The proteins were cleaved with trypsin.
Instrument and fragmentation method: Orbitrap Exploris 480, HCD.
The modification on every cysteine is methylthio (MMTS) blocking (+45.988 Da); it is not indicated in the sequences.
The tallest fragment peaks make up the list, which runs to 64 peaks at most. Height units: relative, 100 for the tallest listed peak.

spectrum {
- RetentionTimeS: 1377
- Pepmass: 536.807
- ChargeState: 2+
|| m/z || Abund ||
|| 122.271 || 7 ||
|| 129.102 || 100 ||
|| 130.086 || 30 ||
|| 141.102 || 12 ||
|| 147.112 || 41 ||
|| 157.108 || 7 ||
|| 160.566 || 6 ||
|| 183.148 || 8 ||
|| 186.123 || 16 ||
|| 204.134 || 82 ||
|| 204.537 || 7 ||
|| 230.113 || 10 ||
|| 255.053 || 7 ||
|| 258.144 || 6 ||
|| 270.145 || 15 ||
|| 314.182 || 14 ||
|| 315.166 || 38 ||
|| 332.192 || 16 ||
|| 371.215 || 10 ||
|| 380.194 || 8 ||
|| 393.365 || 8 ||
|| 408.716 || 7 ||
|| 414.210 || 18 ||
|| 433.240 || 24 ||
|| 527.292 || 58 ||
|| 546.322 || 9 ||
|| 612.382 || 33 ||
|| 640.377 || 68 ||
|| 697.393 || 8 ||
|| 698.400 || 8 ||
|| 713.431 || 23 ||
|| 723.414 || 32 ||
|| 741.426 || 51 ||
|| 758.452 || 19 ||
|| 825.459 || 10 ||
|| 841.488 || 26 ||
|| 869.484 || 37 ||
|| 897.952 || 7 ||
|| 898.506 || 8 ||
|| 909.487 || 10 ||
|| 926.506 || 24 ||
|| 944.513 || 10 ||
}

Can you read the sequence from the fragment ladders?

With a charge of 2+, the precursor at m/z 536.807 amounts to 1071.599 Da as a neutral molecule.

Take water plus a proton (19.018) as the start and read the y series from the C-terminus:
y1 147.112: +128.094 = K
y2 204.134: +57.022 = G
y3 332.192: +128.058 = Q
y4 433.240: +101.048 = T
y5 546.322: +113.082 = L/I
From: last y ion; to: whole peptide (MH+); difference: 526.28 = a stretch of undetermined residues

b ladder (N-terminus first), start = proton (1.007):
b(n) 414.210: +413.203 = a stretch of undetermined residues
b(n) 527.292: +113.082 = L/I
b(n) 640.377: +113.085 = L/I
b(n) 741.426: +101.049 = T
b(n) 869.484: +128.058 = Q
b(n) 926.506: +57.022 = G
Between the last b ion and the whole peptide (MH+ - H2O): 128.09 = K

Reading, N- to C-terminus: (413.203 Da)LLTQGK (unresolved stretches are given as masses). Leu and Ile weigh the same, so both are written L.

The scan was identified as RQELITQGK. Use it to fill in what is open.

- RQE: calculated 413.202, observed 413.203
Calculated mass 1071.604 Da; observed 1071.599 Da.

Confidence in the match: 99%
Ion assignments:
147.112	y1
204.134	y2
332.192	y3
433.240	y4
546.322	y5
414.210	b3
527.292	b4
640.377	b5
741.426	b6
371.215	b6 2+
869.484	b7
926.506	b8
129.102	y1-H2O
130.086	y1-NH3
186.123	y2-H2O
314.182	y3-H2O
315.166	y3-NH3
898.506	y8-H2O
723.414	b6-H2O
612.382	a5
713.431	a6
841.488	a7
230.113	int(TQ)